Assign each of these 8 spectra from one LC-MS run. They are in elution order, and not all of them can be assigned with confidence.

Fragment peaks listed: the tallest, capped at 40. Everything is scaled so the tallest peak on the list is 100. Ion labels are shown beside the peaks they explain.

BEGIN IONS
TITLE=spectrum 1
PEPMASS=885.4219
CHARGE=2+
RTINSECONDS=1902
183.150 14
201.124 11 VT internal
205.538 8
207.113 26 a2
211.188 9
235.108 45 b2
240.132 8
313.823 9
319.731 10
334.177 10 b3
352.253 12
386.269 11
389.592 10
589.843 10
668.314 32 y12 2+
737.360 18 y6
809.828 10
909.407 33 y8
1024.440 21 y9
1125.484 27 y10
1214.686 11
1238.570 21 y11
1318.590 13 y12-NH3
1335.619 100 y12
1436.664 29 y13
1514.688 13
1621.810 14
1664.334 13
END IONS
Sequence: YAVTPLTDGDRPM[Dioxidation]SSK (confidence 80%)
Measured neutral mass: 1768.829 Da

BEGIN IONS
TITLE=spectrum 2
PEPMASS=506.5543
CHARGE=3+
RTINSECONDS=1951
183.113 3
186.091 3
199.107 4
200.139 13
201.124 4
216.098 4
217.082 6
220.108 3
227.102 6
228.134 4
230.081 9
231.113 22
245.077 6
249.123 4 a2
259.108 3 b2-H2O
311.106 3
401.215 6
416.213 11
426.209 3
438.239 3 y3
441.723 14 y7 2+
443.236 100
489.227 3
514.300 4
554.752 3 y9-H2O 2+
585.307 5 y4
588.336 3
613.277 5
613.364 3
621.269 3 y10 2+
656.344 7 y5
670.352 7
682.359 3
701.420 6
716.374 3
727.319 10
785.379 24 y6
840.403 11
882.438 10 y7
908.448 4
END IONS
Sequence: EFDEDPEAFM[Dioxidation]KK (confidence 85%)
Molecular formula: C66H96N14O25S; Error: +1.2 ppm; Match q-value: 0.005; Measured neutral mass: 1516.641 Da

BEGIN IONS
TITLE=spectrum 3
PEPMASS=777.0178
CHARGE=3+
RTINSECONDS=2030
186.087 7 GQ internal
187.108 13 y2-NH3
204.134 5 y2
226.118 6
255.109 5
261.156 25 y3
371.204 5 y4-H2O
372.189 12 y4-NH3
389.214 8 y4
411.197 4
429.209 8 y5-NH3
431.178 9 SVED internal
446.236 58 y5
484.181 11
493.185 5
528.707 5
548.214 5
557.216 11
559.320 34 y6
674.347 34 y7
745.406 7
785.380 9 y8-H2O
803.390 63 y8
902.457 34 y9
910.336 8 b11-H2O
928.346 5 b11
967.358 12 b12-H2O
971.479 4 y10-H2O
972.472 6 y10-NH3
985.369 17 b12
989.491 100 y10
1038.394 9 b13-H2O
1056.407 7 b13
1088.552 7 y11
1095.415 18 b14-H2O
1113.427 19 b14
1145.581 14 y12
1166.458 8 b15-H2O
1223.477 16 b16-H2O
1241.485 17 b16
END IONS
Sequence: AGYGSGM[Dioxidation]GGGTGAGAGVSVEDIGQGGK (confidence 75%)
Measured neutral mass: 2328.032 Da

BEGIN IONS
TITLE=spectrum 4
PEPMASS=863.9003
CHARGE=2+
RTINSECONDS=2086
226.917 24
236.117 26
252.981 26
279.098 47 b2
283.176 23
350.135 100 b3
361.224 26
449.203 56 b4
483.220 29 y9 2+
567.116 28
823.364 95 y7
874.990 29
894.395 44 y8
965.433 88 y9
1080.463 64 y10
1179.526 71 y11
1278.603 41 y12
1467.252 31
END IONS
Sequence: YDAVVVDAAPTGETM[Dioxidation]R (confidence 80%)
Measured neutral mass: 1725.786 Da

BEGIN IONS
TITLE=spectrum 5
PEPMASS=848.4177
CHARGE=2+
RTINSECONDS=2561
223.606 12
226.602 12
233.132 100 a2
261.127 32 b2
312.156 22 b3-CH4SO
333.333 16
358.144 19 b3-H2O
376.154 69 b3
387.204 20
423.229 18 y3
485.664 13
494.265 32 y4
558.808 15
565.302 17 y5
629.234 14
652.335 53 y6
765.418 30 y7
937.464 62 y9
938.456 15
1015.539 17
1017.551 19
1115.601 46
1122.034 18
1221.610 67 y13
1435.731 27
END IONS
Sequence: M[Oxidation]IDVGGGIGDISAAM[Dioxidation]LK (confidence 85%)
Molecular formula: C70H122N18O26S2; Error: -0.6 ppm; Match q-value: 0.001; Measured neutral mass: 1694.821 Da

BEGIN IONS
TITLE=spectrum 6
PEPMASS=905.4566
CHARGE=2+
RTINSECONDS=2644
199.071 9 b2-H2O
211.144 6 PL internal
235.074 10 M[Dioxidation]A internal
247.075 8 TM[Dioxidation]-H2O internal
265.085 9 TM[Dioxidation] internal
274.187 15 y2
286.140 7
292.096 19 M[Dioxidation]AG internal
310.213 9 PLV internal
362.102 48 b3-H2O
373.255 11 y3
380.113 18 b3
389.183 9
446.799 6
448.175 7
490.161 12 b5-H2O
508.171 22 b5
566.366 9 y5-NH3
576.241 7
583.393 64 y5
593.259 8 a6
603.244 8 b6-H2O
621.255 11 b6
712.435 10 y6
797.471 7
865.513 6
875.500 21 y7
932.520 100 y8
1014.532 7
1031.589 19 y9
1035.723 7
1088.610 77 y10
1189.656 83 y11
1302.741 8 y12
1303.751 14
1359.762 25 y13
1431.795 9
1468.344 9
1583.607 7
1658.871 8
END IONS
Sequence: DTM[Dioxidation]AGLTGVGYEPLVVR (confidence 90%)
Molecular formula: C78H128N20O27S; Error: +0.4 ppm; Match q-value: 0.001; Measured neutral mass: 1808.899 Da

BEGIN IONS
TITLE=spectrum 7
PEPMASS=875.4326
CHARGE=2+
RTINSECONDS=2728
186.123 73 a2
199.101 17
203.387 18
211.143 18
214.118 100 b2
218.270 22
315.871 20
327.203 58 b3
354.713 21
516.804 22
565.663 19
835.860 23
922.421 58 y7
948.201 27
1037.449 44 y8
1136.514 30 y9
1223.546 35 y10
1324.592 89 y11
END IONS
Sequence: NVLVTSVDNVM[Dioxidation]NWAR (confidence 55%); else NVLVTSVDNVMNW[Dioxidation]AR (confidence 30%)
Same sequence; the site is what is uncertain.
Measured neutral mass: 1748.851 Da

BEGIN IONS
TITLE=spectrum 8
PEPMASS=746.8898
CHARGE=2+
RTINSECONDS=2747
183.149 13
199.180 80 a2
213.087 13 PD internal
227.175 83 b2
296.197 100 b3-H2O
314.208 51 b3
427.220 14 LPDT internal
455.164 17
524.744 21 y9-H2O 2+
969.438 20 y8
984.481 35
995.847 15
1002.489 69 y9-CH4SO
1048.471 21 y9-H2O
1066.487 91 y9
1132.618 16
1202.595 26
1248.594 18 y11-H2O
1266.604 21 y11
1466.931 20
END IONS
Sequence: LLSLPDTLSW[Oxidation]GM[Oxidation]K (confidence 35%)
Measured neutral mass: 1491.765 Da

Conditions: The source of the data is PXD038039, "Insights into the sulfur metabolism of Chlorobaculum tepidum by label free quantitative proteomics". This one is from Chlorobaculum tepidum TLS. Conditions of this sample: material: extracellular sulfur globules; time: 20 hours post incubation. enzyme=trypsin. MS2 fragmentation method: HCD.